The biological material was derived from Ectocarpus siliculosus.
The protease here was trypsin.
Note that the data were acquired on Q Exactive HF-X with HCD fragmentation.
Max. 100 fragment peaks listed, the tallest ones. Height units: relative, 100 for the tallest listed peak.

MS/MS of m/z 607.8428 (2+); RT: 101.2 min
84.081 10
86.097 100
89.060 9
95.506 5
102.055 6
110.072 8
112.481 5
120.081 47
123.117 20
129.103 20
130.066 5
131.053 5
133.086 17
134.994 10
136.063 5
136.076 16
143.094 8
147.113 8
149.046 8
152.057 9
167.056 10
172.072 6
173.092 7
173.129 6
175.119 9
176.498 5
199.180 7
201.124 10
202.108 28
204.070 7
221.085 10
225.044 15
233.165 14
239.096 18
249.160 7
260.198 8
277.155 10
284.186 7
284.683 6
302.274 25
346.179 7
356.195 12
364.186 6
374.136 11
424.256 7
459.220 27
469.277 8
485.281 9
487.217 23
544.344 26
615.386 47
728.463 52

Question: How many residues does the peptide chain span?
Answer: 11 residues long.

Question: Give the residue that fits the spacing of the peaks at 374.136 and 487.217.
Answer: For a gap of 113.081, the match is leucine or isoleucine (L/I), with residue mass 113.084.

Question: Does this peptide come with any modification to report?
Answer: Yes, it bears cyclisation to pyroglutamate on the N-terminus.

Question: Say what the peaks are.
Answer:
84.08 immonium K-17
86.10 immonium L/I
120.08 immonium F
129.10 y1-18
147.11 y1
172.07 int. GN
260.20 y2
356.20 int. LAGN
374.14 b3
487.22 b4
544.34 y5
615.39 y6
728.46 y7

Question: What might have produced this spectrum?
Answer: [Gln->pyro-Glu]-QDFILAGNLLK (prob. 99%)